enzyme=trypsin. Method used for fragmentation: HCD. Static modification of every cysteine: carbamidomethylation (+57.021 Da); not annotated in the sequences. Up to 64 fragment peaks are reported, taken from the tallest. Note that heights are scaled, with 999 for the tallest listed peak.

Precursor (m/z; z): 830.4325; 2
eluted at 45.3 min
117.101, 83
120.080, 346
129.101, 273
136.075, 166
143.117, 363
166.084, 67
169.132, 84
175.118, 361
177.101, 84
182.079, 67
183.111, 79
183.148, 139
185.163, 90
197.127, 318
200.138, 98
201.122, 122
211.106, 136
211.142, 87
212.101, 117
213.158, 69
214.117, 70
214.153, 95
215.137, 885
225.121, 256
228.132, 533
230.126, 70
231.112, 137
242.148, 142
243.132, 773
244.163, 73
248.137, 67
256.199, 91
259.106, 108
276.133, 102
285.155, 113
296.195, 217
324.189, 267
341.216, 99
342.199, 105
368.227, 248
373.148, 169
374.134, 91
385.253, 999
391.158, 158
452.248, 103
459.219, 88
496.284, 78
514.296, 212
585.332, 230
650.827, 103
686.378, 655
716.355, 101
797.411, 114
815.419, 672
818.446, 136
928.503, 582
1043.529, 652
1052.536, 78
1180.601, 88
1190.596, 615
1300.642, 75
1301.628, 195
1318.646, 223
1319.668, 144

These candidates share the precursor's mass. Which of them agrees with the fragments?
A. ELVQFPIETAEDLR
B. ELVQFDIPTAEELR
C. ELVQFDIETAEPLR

Answer: C (ELVQFDIETAEPLR).

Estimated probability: 99%
Explained peaks: imm(F) (120.080) | y1 (175.118) | int PL-CO (183.148) | int LV-CO (185.163) | int VQ-CO (200.138) | int PL (211.142) | int LV (213.158) | a2 (215.137) | b2-H2O (225.121) | int VQ (228.132) | b2 (243.132) | int QF-CO (248.137) | int QF (276.133) | b3-H2O (324.189) | int LVQ (341.216) | b3 (342.199) | y3-NH3 (368.227) | y3 (385.253) | int QFD (391.158) | b4-H2O (452.248) | y4-H2O (496.284) | y4 (514.296) | y5 (585.332) | y11-H2O(2+) (650.827) | y6 (686.378) | y7-H2O (797.411) | y7 (815.419) | y8 (928.503) | y9 (1043.529) | y10 (1190.596) | y11-H2O (1300.642) | y11-NH3 (1301.628) | y11 (1318.646)